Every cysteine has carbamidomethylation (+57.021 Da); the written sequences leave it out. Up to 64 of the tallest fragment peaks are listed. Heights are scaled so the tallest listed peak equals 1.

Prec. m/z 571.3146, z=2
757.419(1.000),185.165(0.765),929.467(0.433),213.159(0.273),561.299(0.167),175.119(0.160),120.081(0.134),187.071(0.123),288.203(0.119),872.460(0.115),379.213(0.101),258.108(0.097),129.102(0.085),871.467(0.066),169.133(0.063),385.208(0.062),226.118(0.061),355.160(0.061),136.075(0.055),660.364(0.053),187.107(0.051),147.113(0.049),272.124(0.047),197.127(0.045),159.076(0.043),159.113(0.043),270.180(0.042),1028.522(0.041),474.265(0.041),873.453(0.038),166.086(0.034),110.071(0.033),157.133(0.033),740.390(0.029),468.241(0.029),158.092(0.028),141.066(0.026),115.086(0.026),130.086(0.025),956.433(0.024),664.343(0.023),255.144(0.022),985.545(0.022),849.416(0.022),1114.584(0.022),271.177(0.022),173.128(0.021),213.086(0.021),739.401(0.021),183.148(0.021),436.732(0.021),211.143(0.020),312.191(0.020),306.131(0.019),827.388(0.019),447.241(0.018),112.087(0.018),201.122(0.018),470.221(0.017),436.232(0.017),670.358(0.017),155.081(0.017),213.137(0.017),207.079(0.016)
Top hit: LVGDPVSGEIR
Confidence in the match: secure, 99%
Modifications: none | Error: +0.7 ppm | Share of listed intensity explained: 73% | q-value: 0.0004 | Precursor neutral mass: 1140.615 Da | Order taken from the database: L1-V2, G8-E9
Identified fragments: y1 (175.119), y2 (288.203), y4 (474.265), y5 (561.299), y6 (660.364), y7 (757.419), y7++ (379.213), y8++ (436.732), y9 (929.467), b2 (213.159), b3 (270.180), b4 (385.208), y1-NH3 (158.092), y2-NH3 (271.177), y7-H2O (739.401), y7-NH3 (740.390), a2 (185.165), int. GE-CO (159.076), int. VS-CO (159.113), int. PV-CO (169.133), int. GE (187.071), int. VS (187.107), int. PV (197.127), int. DP (213.086), int. VGD (272.124), int. PVSGE (470.221), imm(R-NH3) (112.087)

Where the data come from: The proteins underwent trypsin digestion. Instrument: Q Exactive (fragmentation by HCD).